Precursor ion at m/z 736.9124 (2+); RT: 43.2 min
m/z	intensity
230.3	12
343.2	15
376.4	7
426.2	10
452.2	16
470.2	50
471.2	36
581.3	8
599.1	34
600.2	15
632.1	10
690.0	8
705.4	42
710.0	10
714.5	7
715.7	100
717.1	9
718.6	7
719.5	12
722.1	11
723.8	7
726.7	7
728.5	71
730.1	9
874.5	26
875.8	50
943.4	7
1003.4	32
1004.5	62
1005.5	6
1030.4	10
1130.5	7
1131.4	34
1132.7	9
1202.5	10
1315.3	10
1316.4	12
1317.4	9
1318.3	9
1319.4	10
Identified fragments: 343.2 b1, 426.2 b2-H2O, 452.2 y4-H2O, 470.2 y4, 581.3 y5-H2O, 599.1 y5, 600.2 y5 iso1, 632.1 b4, 874.5 b6, 1003.4 b7, 1130.5 y10
Best candidate: (+229.16)-ITSTLEEPTPR [near certain, 99%]
Monoisotopic mass: 1471.8085 Da | Precursor mass error: +1.2 ppm | Cleavages seen: 4 of 10 | Protein: Dopamine beta-hydroxylase (Dbh, Q64237) | Location: 589-599 | Taxon: Mus musculus | Residues the ladder does not order: T2-T4, L5-E6, P8-R11

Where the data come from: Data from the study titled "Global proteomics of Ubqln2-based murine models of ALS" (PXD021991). The study covers Homo sapiens and Mus musculus. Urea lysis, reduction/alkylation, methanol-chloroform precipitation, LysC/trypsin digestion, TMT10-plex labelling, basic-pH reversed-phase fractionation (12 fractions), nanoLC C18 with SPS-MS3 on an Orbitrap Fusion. The digesting enzyme was trypsin. The fragmentation method was CID. The fragment scans are low resolution (about ±0.5 m/z).